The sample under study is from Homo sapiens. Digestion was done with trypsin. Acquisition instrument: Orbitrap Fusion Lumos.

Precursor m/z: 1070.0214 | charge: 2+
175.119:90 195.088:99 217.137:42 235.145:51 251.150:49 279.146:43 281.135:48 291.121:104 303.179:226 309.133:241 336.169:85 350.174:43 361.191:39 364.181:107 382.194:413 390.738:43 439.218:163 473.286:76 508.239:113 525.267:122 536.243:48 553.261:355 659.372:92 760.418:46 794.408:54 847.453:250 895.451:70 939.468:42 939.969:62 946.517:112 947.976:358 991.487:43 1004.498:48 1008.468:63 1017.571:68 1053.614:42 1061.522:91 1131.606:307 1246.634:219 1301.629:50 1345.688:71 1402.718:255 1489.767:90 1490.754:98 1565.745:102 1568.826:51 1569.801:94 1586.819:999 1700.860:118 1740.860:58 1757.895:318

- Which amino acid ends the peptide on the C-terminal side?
  R = arginine.

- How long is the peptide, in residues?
  Peptide length = 21 residues.

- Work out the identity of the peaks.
  m/z 1586.819: y16
m/z 382.194: b3
m/z 947.976: y19^2+
m/z 553.261: b5
m/z 1757.895: y18
m/z 1131.606: y11
m/z 1402.718: y14
m/z 847.453: y8
m/z 309.133: int HGN
m/z 1246.634: y12
m/z 439.218: b4
m/z 525.267: a5
m/z 1700.860: y17
m/z 946.517: y9
m/z 364.181: b3-H2O
m/z 195.088: int HG
m/z 1569.801: y16-NH3
m/z 659.372: y6
m/z 1061.522: prec-NH3^2+
m/z 1489.767: y15
m/z 175.119: y1
m/z 473.286: y5
m/z 1345.688: y13
m/z 1017.571: y10
m/z 1008.468: b10
m/z 939.969: y19-NH3^2+ iso1
m/z 1740.860: y18-NH3
m/z 1568.826: y16-H2O
m/z 536.243: b5-NH3
m/z 1004.498: y20^2+
m/z 760.418: y7
m/z 939.468: y19-NH3^2+
m/z 217.137: a2

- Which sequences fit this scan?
  MIHGNPSGVDNAVSTWGGALR, very strong, 99%